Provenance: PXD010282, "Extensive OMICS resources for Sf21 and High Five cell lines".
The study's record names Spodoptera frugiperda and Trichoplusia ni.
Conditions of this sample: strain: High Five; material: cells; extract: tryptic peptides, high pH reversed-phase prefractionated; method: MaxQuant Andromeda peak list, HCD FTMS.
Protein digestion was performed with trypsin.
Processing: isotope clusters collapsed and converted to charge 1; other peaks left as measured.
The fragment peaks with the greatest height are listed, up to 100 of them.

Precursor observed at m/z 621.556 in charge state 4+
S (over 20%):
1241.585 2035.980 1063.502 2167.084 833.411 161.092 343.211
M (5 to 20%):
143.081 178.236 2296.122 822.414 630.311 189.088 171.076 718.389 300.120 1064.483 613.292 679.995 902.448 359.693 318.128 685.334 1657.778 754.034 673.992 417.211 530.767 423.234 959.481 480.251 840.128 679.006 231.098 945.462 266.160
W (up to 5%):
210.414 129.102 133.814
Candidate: STEIQSEHKPSPVTEN(+0.98)NQSNKK
ID confidence: 0.85
Molecular formula: C102H167N31O41
Matched intensity: 35%
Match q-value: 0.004
Organism: Trichoplusia ni
Neutral mass: 2482.195 Da
Order taken from the database: S1-T2, I4-S11, P12-V13, T14-E15, N17-K22
Annotation: 2035.98: y18-NH3, 1063.50: y9, 833.41: y7, 161.09: a2, 630.31: y11++, 189.09: b2, 171.08: b2-H2O, 718.39: y6, 300.12: b3-H2O, 359.69: y6++, 318.13: b3, 417.21: y7++, 129.10: y1-H2O